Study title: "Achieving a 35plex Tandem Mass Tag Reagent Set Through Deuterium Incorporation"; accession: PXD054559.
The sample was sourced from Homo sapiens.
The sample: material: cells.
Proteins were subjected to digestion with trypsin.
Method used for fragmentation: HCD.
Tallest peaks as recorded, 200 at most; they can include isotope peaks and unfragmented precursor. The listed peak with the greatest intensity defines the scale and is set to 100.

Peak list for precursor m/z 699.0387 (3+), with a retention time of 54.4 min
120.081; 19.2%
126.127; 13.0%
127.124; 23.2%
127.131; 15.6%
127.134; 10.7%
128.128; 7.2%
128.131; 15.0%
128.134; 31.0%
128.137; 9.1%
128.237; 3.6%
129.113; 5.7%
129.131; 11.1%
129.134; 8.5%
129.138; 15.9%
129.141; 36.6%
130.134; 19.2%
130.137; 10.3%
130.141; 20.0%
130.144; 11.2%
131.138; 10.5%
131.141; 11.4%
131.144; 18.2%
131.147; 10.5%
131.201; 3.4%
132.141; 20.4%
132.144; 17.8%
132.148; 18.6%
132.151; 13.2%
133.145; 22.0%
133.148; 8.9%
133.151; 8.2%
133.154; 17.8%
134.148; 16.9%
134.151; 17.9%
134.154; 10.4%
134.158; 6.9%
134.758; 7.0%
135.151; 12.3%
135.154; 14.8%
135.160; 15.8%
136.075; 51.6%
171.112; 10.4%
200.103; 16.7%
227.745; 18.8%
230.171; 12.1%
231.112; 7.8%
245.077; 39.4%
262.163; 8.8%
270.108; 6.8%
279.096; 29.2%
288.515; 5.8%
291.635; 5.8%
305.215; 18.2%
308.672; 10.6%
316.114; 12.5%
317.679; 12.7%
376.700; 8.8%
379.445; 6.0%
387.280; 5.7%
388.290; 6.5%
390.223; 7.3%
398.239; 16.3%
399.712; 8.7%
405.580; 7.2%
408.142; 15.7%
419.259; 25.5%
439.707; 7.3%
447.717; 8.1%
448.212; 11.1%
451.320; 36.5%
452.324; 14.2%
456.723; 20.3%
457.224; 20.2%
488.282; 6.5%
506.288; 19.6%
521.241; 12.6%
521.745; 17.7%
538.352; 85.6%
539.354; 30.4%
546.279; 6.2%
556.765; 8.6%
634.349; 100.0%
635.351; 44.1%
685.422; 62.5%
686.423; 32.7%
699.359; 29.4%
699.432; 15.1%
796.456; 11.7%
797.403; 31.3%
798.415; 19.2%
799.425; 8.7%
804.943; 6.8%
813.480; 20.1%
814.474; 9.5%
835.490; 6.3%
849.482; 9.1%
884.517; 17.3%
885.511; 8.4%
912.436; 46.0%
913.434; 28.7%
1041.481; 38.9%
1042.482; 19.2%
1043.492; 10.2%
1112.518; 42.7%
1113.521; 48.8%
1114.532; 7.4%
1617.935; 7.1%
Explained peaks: 451.320 = y1, 538.352 = y2, 685.422 = y3, 813.480 = y4, 884.517 = y5, 419.259 = b1, 506.288 = b2, 634.349 = b3, 912.436 = b5, 1041.481 = b6, 1112.518 = b7, 796.456 = y4-NH3, 398.239 = y4-H2O^2+, 488.282 = b2-H2O, 171.112 = int. AV, 200.103 = int. AQ, 245.077 = int. DE, 279.096 = int. YD, 316.114 = int. DEA, 408.142 = int. YDE, 120.081 = imm. F, 136.075 = imm. Y, 305.215 = intact tag, 126.127 = reporter, 127.124 = reporter, 127.131 = reporter, 127.134 = reporter, 128.128 = reporter, 128.131 = reporter, 128.134 = reporter, 128.137 = reporter, 129.131 = reporter, 129.134 = reporter, 129.138 = reporter, 129.141 = reporter, 130.134 = reporter, 130.137 = reporter, 130.141 = reporter, 130.144 = reporter, 131.138 = reporter, 131.141 = reporter, 131.144 = reporter, 131.147 = reporter, 132.141 = reporter, 132.144 = reporter, 132.148 = reporter, 132.151 = reporter, 133.145 = reporter, 133.148 = reporter, 133.151 = reporter, 133.154 = reporter, 134.148 = reporter, 134.151 = reporter, 134.154 = reporter, 134.158 = reporter, 135.151 = reporter, 135.154 = reporter, 135.160 = reporter, 452.324 = y1 iso1, 539.354 = y2 iso1, 635.351 = b3 iso1, 686.423 = y3 iso1, 913.434 = b5 iso1, 1042.482 = b6 iso1, 1043.492 = b6 iso2, 1113.521 = b7 iso1, 1114.532 = b7 iso2
Suggested sequence: [TMTpro]-NSQYDEAVAQFSK[TMTpro] - confident, 99%
PTMs: a TMTpro tag on the N-terminus and a TMTpro tag on K13 | Share of listed intensity explained: 78% | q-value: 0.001 | Species: Homo sapiens | Peptide ends: one end was not made by the enzyme | Residues the ladder does not order: Y4-D5